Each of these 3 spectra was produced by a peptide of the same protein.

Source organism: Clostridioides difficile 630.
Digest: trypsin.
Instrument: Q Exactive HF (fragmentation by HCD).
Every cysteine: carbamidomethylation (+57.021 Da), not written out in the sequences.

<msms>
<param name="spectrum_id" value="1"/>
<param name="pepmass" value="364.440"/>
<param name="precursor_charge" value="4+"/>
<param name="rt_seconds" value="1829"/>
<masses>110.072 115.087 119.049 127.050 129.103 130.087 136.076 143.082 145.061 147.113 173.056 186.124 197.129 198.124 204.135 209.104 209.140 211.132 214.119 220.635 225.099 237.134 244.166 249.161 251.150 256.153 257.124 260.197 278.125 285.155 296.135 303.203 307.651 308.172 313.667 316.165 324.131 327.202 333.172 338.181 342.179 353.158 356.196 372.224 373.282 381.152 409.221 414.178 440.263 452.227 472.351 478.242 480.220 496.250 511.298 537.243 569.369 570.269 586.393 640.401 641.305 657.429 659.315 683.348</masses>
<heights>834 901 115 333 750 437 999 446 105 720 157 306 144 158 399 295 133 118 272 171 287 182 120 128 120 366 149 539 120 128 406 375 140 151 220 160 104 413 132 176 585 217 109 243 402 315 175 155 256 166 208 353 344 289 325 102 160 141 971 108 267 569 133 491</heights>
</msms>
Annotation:
* 110.072 = immonium H
* 129.103 = y1-H2O
* 130.087 = y1-NH3
* 136.076 = immonium Y
* 145.061 = int GD-CO
* 147.113 = y1
* 173.056 = int GD
* 186.124 = y2-H2O
* 204.135 = y2
* 209.104 = int AH
* 209.140 = int HV-CO
* 220.635 = y4++
* 225.099 = int SH
* 237.134 = int HV
* 251.150 = int HL
* 256.153 = y5++
* 278.125 = b3-H2O
* 296.135 = b3
* 303.203 = y3
* 308.172 = int AHV
* 313.667 = y6++
* 324.131 = int DAH
* 333.172 = y7-H2O++
* 338.181 = int SHL
* 342.179 = y7++
* 381.152 = int GDAH
* 409.221 = b4
* 440.263 = y4
* 478.242 = b5-H2O
* 496.250 = b5
* 511.298 = y5
* 641.305 = b6-H2O
* 659.315 = b6
* 683.348 = y7
Hits:
1) ASHLSYIGDAHVGK | 99%

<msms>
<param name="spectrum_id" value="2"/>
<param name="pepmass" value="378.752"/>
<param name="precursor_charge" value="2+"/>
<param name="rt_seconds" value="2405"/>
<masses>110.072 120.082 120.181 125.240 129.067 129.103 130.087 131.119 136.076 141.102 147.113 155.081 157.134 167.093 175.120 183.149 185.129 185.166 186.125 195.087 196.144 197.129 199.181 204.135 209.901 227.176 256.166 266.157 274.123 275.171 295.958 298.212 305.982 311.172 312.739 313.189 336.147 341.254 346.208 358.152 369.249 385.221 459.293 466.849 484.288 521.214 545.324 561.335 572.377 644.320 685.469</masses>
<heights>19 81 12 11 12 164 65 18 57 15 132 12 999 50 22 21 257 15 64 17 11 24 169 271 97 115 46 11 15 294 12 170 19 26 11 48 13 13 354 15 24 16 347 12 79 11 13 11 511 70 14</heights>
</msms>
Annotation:
* 129.067 = int AG
* 129.103 = y1-H2O
* 130.087 = y1-NH3
* 147.113 = y1
* 157.134 = a2
* 185.129 = b2
* 186.125 = y2-H2O
* 199.181 = int II-CO
* 204.135 = y2
* 227.176 = int II
* 256.166 = int LAA
* 275.171 = y3
* 298.212 = b3
* 313.189 = int LAAG
* 346.208 = y4
* 369.249 = int ILAA
* 459.293 = y5
* 572.377 = y6
* 685.469 = y7
Hits:
1) AIILAAGK | 99%

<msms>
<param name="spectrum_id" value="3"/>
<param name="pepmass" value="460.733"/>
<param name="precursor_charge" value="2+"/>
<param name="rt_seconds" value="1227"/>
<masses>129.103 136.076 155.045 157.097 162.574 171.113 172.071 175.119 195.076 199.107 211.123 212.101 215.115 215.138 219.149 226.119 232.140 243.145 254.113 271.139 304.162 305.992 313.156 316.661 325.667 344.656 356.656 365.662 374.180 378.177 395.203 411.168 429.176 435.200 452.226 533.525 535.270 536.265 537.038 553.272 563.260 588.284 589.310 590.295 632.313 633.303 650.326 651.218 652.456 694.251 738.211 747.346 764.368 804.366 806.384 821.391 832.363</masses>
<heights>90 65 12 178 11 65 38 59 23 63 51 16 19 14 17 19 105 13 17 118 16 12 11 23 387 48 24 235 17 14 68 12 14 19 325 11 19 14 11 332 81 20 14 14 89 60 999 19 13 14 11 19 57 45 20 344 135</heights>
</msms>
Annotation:
* 129.103 = a2
* 136.076 = immonium Y
* 157.097 = b2
* 171.113 = int PT-CO
* 172.071 = int GN
* 175.119 = y1
* 199.107 = int PT
* 212.101 = int NP
* 215.115 = y2-NH3
* 232.140 = y2
* 243.145 = a3
* 254.113 = b3-NH3
* 271.139 = b3
* 316.661 = y6-H2O++
* 325.667 = y6++
* 378.177 = y3-NH3
* 395.203 = y3
* 435.200 = y4-NH3
* 452.226 = y4
* 553.272 = y5
* 632.313 = y6-H2O
* 633.303 = y6-NH3
* 650.326 = y6
* 747.346 = y7-NH3
* 764.368 = y7
* 804.366 = y8-NH3
* 821.391 = y8
Hits:
1) VGNPTGYGR | 99%

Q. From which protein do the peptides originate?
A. Bifunctional protein GlmU (glmU, Q181B4).

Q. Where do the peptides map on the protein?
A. AIILAAGK (5-12), VGNPTGYGR (131-139), ASHLSYIGDAHVGK (359-372).

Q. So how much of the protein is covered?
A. Coverage: 31 of 459 residues, 7%.